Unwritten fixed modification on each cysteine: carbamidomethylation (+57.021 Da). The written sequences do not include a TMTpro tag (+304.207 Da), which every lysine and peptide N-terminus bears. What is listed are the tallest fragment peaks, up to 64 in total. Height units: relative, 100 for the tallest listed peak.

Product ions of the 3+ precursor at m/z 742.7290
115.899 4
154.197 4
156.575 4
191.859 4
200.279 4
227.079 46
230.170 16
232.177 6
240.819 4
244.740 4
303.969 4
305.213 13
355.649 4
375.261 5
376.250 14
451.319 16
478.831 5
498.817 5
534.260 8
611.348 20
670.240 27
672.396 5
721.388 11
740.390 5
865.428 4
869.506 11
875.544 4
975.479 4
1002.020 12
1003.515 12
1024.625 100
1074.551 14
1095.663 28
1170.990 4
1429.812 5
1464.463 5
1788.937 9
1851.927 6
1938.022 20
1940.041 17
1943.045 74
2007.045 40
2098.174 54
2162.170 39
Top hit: AKTDAPM(ox)M(ox)ECK - almost certain, 99%
Molecular formula: C75[13C]21H163N17[15N]6O29S3
Monoisotopic mass: 2225.1676 Da
Residues whose order the peaks leave open: K2-D4, P6-M8
Peak labels:
mz,ion
451.319,y1
611.348,y2
740.390,y3
376.250,b1
1024.625,b4
1095.663,b5
305.213,intact tag

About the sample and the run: Proteolysis: trypsin. For these measurements the instrument was Orbitrap Exploris 480. Multiply charged fragments may be listed at their singly charged m/z, since the data were charge-deconvoluted.